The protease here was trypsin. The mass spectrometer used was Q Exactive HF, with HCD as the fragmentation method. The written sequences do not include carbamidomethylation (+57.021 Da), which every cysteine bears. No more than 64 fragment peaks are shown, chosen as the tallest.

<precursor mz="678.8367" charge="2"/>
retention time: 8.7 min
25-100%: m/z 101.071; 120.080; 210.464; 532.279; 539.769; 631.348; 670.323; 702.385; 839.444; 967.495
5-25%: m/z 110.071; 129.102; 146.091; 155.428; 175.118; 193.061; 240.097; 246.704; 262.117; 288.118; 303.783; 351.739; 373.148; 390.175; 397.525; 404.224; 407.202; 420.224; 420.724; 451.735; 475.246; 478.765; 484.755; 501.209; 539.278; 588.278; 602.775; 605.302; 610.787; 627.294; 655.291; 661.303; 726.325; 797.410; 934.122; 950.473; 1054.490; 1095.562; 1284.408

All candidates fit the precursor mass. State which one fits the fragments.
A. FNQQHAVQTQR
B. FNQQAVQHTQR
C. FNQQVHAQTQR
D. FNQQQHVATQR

Answer: A, FNQQHAVQTQR. Tally of matched b and y ions: 15 for A, 10 for B, 11 for C and 10 for D.

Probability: 99%
Assignments:
  101.071 imm(Q)
  110.071 imm(H)
  120.080 imm(F)
  175.118 y1
  262.117 b2
  373.148 b3-NH3
  390.175 b3
  404.224 y3
  420.224 y7^2
  420.724 y7^2 13C
  475.246 y8-H2O^2
  501.209 b4-NH3
  532.279 y4
  539.278 y9-H2O^2
  539.769 y9-NH3^2
  605.302 y10^2
  627.294 a5
  631.348 y5
  655.291 b5
  670.323 precursor-NH3^2
  702.385 y6
  726.325 b6
  839.444 y7
  950.473 y8-NH3
  967.495 y8
  1054.490 b9
  1095.562 y9